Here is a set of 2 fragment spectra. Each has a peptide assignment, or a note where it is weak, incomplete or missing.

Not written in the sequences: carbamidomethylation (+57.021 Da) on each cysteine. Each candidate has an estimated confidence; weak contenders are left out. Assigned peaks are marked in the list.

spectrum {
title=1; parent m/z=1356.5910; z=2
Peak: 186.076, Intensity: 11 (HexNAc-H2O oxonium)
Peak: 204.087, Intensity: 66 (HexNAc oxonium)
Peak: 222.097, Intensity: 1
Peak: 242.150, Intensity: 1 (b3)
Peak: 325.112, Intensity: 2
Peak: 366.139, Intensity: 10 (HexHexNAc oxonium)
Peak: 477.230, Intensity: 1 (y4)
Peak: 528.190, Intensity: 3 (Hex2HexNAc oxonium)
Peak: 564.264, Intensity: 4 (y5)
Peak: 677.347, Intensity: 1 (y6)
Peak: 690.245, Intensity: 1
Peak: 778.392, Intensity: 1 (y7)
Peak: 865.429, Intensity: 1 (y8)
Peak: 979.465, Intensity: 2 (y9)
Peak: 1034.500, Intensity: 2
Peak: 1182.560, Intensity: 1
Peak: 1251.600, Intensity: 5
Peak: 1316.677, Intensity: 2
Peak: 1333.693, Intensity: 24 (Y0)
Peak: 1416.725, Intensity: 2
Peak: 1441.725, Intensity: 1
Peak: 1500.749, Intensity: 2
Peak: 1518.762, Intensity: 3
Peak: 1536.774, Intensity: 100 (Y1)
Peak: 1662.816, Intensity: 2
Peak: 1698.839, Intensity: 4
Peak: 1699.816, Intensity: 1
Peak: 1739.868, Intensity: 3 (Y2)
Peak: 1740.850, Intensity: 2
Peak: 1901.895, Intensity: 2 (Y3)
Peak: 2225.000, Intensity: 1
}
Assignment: LGAINSTLSNESK, carrying an N-glycan of composition HexNAc2Hex6 (+1378.476 Da) at an undetermined site [very likely, 90%]

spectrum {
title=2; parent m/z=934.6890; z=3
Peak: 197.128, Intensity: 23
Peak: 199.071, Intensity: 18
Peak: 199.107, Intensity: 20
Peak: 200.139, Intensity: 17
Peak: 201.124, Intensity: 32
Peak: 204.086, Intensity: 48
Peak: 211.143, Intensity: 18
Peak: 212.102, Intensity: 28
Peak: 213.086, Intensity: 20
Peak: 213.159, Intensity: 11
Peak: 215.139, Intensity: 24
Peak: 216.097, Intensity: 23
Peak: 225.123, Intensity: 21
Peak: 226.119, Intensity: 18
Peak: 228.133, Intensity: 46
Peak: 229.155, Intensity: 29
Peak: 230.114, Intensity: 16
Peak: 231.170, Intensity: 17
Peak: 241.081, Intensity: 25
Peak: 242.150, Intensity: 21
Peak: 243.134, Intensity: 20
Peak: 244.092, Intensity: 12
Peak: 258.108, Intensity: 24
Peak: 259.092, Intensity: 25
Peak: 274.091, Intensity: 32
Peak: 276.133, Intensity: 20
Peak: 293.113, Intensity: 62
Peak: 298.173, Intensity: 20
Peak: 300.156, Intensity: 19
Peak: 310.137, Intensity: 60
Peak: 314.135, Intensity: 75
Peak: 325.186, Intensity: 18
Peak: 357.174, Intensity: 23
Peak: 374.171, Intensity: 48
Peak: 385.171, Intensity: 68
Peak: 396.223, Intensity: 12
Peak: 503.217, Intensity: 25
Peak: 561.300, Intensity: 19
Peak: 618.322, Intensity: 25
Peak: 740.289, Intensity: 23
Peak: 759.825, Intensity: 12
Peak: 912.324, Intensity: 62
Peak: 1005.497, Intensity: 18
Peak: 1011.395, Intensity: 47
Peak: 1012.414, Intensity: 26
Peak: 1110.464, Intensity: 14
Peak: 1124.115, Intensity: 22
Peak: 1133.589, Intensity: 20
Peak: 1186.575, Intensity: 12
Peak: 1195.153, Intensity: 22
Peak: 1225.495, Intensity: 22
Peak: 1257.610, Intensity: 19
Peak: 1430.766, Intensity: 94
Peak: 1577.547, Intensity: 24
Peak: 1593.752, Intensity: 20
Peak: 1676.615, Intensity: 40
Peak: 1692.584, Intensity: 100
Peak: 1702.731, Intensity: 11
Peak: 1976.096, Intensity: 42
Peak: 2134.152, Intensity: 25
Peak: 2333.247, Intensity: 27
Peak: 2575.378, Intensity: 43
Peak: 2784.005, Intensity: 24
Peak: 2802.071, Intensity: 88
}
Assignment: unknown

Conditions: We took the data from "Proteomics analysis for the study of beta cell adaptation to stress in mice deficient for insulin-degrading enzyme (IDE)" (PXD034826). The sample was prepared from Mus musculus. The digest was prepared with trypsin. Run on timsTOF. Charge deconvolution was applied to those fragments whose charge was readable.